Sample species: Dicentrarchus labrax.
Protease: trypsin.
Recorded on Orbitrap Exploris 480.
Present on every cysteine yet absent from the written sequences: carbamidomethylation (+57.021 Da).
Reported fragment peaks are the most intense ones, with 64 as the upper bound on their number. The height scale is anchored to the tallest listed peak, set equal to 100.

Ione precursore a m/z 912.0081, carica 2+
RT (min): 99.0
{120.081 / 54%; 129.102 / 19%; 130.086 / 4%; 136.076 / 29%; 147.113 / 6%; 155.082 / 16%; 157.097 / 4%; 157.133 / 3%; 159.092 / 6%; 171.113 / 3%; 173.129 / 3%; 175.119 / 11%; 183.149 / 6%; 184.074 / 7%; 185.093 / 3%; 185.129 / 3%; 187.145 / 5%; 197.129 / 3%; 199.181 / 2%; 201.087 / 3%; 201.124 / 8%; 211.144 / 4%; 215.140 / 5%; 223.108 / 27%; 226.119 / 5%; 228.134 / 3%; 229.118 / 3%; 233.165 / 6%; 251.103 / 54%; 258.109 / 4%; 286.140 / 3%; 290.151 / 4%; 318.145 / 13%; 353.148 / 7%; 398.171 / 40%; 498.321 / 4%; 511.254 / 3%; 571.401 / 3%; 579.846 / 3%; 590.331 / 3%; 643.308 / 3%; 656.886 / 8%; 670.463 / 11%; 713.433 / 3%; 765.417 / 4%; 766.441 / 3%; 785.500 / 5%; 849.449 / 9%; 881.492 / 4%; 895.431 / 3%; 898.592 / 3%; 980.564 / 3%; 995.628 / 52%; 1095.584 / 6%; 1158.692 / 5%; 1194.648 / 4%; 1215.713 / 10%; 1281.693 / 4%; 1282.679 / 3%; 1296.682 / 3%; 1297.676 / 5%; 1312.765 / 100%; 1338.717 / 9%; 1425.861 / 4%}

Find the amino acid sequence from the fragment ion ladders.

Given a precursor m/z of 912.0081 and a charge of 2+, the neutral mass equals 1822.002 Da.

y ladder, starting at 19.018 for water plus a proton, read from the C-terminus:
y1 175.119: +156.101 = R
y 571.401: +396.282 = an unread stretch
y 670.463: +99.062 = V
y 785.500: +115.037 = D
y 995.628: +210.128 = possibly L/I + P (order not shown)
y 1158.692: +163.064 = Y
y 1215.713: +57.021 = G
y 1312.765: +97.052 = P
y 1425.861: +113.096 = L/I
Gap from the last y ion to MH+: 397.15 = an unread stretch

Reading the b ions from the N-terminus, with a proton (1.007) as the start:
b2 251.103: +250.096 = possibly S + Y (order not shown)
b3 398.171: +147.068 = F
b4 511.254: +113.083 = L/I

So far the sequence reads <250.096>FLPGY<210.128>DV<396.282>R, with masses in place of the unread parts. I and L are not distinguished.

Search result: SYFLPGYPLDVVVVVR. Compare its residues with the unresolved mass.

- SY: calculated 250.095, observed 250.096
- PL: calculated 210.137, observed 210.128
- VVVV: calculated 396.274, observed 396.282
Whole peptide: calculated 1822.003 Da, measured 1822.002.

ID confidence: 0.99
Peak labels:
- 175.119: y1
- 571.401: y5
- 670.463: y6
- 785.500: y7
- 995.628: y9
- 498.321: y9(2+)
- 1158.692: y10
- 579.846: y10(2+)
- 1215.713: y11
- 1312.765: y12
- 656.886: y12(2+)
- 1425.861: y13
- 713.433: y13(2+)
- 251.103: b2
- 398.171: b3
- 511.254: b4
- 223.108: a2
- 155.082: PG internal
- 183.149: LP-CO internal
- 201.124: LD-CO internal
- 211.144: LP internal
- 229.118: LD internal
- 318.145: PGY internal
- 643.308: PGYPLD internal
- 120.081: Imm-F
- 136.076: Imm-Y